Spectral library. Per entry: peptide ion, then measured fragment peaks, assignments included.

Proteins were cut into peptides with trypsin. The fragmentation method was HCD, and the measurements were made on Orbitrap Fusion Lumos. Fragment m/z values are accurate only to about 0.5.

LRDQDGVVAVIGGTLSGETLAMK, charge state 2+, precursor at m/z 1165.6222
278.17:0.25 "y2"
313.21:0.07
349.22:0.41 "y3"
385.18:0.16 "b3"
462.24:0.13 "y4"
471.29:0.06
477.93:0.07
541.34:0.08
556.32:0.07
563.40:0.27 "y5"
564.34:0.10 "y5 isotope"
584.44:0.08
602.26:0.09
628.37:0.82 "b5"
629.30:0.31 "b5 isotope"
640.89:0.09 "b13^2+"
682.54:0.14
684.32:0.07
685.42:0.19 "b6"
686.35:0.07 "b6 isotope"
739.48:0.07
749.47:0.18 "y7"
750.42:0.07 "y7 isotope"
756.40:0.10 "a7"
767.39:0.09 "b7-NH3"
780.43:0.07
784.48:0.28 "b7"
785.52:0.07 "b7 isotope"
792.23:0.08
798.38:0.18
813.83:0.08
816.51:0.08
836.38:0.31 "y8"
837.50:0.09 "y8 isotope"
855.59:0.11 "a8"
866.46:0.07 "b8-NH3"
869.58:0.08
870.64:0.11
876.80:0.12
883.57:0.45 "b8"
884.66:0.23 "b8 isotope"
885.73:0.07
887.48:0.09
916.92:0.08
925.83:0.19
926.56:0.21 "a9"
935.19:0.23 "b19^2+"
949.40:0.08
954.59:0.52 "b9"
955.52:0.15 "b9 isotope"
982.75:0.13
1000.59:0.06
1018.76:0.08
1025.69:0.18 "a10"
1026.66:0.15
1027.80:0.12
1053.68:1.00 "b10"
1054.68:0.32 "b10 isotope"
1099.63:0.09
1134.86:0.06
1138.66:0.20
1139.80:0.09
1143.67:0.10
1148.56:0.07
1156.94:0.74 "p-H2O^2+"
1157.75:0.15
1167.67:0.52
1168.50:0.14
1223.74:0.15 "b12"
1224.74:0.10 "b12 isotope"
1277.82:0.34 "y13"
1278.72:0.21 "y13 isotope"
1279.65:0.08
1280.72:0.10 "b13"
1376.89:0.24 "y14"
1377.82:0.10 "y14 isotope"
1381.74:0.13 "b14"
1382.69:0.07 "b14 isotope"
1447.92:0.12 "y15"
1448.93:0.11 "y15 isotope"
1466.93:0.08 "a15"
1468.01:0.09
1494.94:0.15 "b15"
1495.93:0.14 "b15 isotope"
1581.92:0.24 "b16"
1582.93:0.16 "b16 isotope"
1638.97:0.12 "b17"
1640.14:0.08 "b17 isotope"
1703.06:0.27 "y18"
1704.08:0.24 "y18 isotope"
1705.11:0.21
1767.93:0.22 "b18"
1769.02:0.22 "b18 isotope"
1769.97:0.10
1869.15:0.11 "b19"
1870.14:0.09 "b19 isotope"
1954.23:0.08
1955.06:0.08
1982.16:0.23 "b20"
1983.11:0.14 "b20 isotope"
Probability: 99%

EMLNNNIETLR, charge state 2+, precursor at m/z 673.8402
167.11:0.10
175.13:0.14 "y1"
185.10:0.20
186.18:0.04
187.13:0.04
212.03:0.04
215.07:0.07
217.22:0.06
228.21:0.10
229.17:0.06
233.09:0.34 "a2"
234.04:0.05
243.12:0.10 "b2-H2O"
260.20:0.06
261.15:0.33 "b2"
263.18:0.07
285.10:0.04
288.28:0.08 "y2"
303.23:0.05
313.16:0.04
325.18:0.05
326.14:0.07
342.17:0.08
343.17:0.06
344.18:0.04
356.13:0.07 "b3-H2O"
372.19:0.06
374.23:0.05 "b3"
375.29:0.07
389.28:0.28 "y3"
390.23:0.06 "y3 isotope"
399.26:0.04
410.12:0.04
411.29:0.05
412.28:0.04
415.24:0.15
422.31:0.06
425.18:0.05
426.16:0.04
428.22:0.04
439.19:0.04
443.21:0.04
456.28:0.07
470.21:0.04 "b4-H2O"
471.14:0.07 "b4-NH3"
478.63:0.04
500.35:0.07 "y4-H2O"
505.41:0.05
510.29:0.05
518.38:0.53 "y4"
519.38:0.14 "y4 isotope"
526.75:0.11
528.37:0.09
535.23:0.05
545.35:0.04
559.38:0.05
561.35:0.05
567.29:0.04
569.37:0.04
583.32:0.04
584.32:0.04 "b5-H2O"
585.45:0.06
624.65:0.09
625.32:0.05
628.32:0.04
631.45:0.29 "y5"
632.49:0.09 "y5 isotope"
636.39:0.04
641.37:0.05
647.59:0.05
655.43:0.09
656.42:0.15
657.23:0.05
664.34:0.04
665.29:0.05
681.31:0.05
699.34:0.04 "b6-NH3"
711.42:0.05
728.52:0.06
745.46:0.36 "y6"
746.49:0.09 "y6 isotope"
825.49:0.05
842.56:0.10 "y7-NH3"
843.54:0.04 "y7-NH3 isotope"
859.48:0.52 "y7"
860.43:0.23 "y7 isotope"
939.52:0.06
956.50:0.22 "y8-NH3"
957.54:0.10 "y8-NH3 isotope"
973.49:1.00 "y8"
974.48:0.40 "y8 isotope"
975.46:0.04
984.50:0.17
985.53:0.07
1069.60:0.12 "y9-NH3"
1070.54:0.04 "y9-NH3 isotope"
1086.59:0.48 "y9"
1087.62:0.25 "y9 isotope"
1097.65:0.08
1098.55:0.04
Probability: 99%

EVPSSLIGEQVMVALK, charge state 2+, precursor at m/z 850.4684
157.02:0.07
167.04:0.04
183.04:0.05
185.12:0.12
201.11:0.22 "a2"
202.13:0.04
211.16:0.04 "b2-H2O"
229.11:0.09 "b2"
236.13:0.05
254.14:0.20
260.21:0.07 "y2"
272.13:0.17
315.14:0.05
316.07:0.04
331.25:0.20 "y3"
332.15:0.05
339.08:0.07
357.27:0.15
367.21:0.22
368.20:0.04
385.23:0.30 "a4"
386.25:0.09
387.24:0.04
414.34:0.07
430.31:0.11 "y4"
431.49:0.05
441.27:0.04
456.53:0.04
458.17:0.04
464.21:0.04
465.13:0.04
470.29:0.12
471.39:0.04
482.23:0.05 "b5-H2O"
498.35:0.15
499.33:0.05
500.27:0.04 "b5"
512.46:0.04
524.34:0.04
527.53:0.06
545.27:0.06
561.32:0.10 "y5"
562.45:0.07
567.43:0.04
569.31:0.04
577.48:0.05
595.38:0.09 "b6-H2O"
596.23:0.04 "b6-H2O isotope"
613.21:0.05
616.41:0.04
635.90:0.04
644.38:0.05 "y12^2+"
658.32:0.04
660.43:0.05 "y6"
684.40:0.05
715.41:0.10
727.45:0.09 "y14-H2O^2+"
728.34:0.06
729.35:0.04
736.65:0.44 "y14^2+"
737.46:0.14
771.47:0.06 "y7-NH3"
788.50:0.15 "y7"
789.44:0.07 "y7 isotope"
806.47:0.24
807.50:0.07
828.44:0.08
829.51:0.04
833.40:0.05
834.38:0.04
894.75:0.04
911.52:0.06
912.50:0.04 "b9"
917.63:0.16 "y8"
918.50:0.05 "y8 isotope"
941.45:0.06
956.64:0.04 "y9-H2O"
974.63:1.00 "y9"
975.61:0.44 "y9 isotope"
976.58:0.10
1006.59:0.07
1042.64:0.04
1043.56:0.04
1087.66:0.45 "y10"
1088.65:0.30 "y10 isotope"
1089.75:0.09
1140.68:0.05
1141.66:0.04
1200.81:0.09 "y11"
1201.85:0.07 "y11 isotope"
1211.62:0.09
1212.70:0.06
1287.86:0.13 "y12"
1288.78:0.14
1374.79:0.13 "y13"
1375.82:0.14
1376.85:0.06
1471.88:0.15 "y14"
1472.90:0.13 "y14 isotope"
1473.90:0.06
Probability: 99%